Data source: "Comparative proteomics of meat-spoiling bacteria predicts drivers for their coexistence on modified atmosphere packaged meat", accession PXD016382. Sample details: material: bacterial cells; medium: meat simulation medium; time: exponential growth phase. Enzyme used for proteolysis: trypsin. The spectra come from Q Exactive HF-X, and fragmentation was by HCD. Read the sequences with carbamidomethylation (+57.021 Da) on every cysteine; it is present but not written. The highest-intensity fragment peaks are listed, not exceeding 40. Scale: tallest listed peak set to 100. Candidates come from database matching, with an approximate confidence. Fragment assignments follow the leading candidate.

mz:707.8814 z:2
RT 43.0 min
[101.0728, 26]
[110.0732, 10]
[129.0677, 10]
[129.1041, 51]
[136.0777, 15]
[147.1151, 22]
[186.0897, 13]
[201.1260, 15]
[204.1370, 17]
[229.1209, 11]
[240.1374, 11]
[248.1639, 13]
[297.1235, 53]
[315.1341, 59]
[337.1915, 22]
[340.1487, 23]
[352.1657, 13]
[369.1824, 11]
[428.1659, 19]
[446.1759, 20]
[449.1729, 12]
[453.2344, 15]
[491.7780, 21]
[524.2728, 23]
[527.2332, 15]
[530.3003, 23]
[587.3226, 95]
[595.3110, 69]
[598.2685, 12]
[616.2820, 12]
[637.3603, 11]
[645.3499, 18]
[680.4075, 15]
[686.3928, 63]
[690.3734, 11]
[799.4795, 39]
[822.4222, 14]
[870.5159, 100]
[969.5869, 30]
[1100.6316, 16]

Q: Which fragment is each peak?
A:
mz,ion
147.12,y1
204.14,y2
530.30,y6
587.32,y7
686.39,y8
799.48,y9
870.52,y10
969.59,y11
1100.63,y12
315.13,b3
446.18,b4
616.28,b6
129.10,y1-H2O
297.12,b3-H2O
428.17,b4-H2O
527.23,b5-H2O
598.27,b6-H2O
129.07,internal-GA
186.09,internal-GQ
101.07,imm(Q)

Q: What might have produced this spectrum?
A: EGQMVAIVGPTGAGK (99%)